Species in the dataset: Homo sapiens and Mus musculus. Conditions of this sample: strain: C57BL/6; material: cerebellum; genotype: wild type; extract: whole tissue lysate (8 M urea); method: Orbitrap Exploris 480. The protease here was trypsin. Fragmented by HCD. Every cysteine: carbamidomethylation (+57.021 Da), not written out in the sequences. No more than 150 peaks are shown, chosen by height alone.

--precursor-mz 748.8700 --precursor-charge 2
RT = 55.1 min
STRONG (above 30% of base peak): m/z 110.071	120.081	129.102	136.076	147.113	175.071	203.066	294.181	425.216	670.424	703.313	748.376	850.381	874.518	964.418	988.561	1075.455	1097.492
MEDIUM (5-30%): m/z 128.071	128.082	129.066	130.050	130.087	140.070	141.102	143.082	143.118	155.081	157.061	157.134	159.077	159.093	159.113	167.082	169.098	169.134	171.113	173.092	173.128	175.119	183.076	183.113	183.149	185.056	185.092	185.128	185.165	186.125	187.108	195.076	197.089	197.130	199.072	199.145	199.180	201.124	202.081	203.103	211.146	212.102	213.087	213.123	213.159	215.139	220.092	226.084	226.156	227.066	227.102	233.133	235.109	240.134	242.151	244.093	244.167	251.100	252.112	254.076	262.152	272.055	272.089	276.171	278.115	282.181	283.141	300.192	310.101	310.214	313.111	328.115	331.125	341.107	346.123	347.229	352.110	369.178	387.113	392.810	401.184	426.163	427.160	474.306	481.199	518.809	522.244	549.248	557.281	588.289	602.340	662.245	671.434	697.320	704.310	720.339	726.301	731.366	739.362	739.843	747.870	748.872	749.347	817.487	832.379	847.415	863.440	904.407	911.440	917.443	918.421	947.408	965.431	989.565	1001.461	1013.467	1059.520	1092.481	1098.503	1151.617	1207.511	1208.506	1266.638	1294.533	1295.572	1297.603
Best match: ETDYNGFPVLVSR (firm)
Elemental formula: C67H101N17O22
Precursor mass error: -3.5 ppm
Share of listed intensity explained: 23%
Bond coverage: 9 of 12
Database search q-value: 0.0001
Source protein: H(+)/Cl(-) exchange transporter 4 (Clcn4, Q61418)
Observed mass: 1495.725 Da
Ion assignments: 670.42 y6 | 136.08 imm(Y) | 988.56 y9 | 874.52 y8 | 120.08 imm(F) | 748.87 p^2 | 175.12 y1 | 1151.62 y10 | 1266.64 y11 | 282.18 int. LVS-18 | 662.25 b6-18 | 817.49 y7 | 262.15 y2 | 328.12 b3-18 | 213.09 b2-18 | 300.19 int. LVS | 474.31 y4 | 346.12 b3 | 989.57 y9 M+1 | 203.10 a2 | 310.21 int. PVL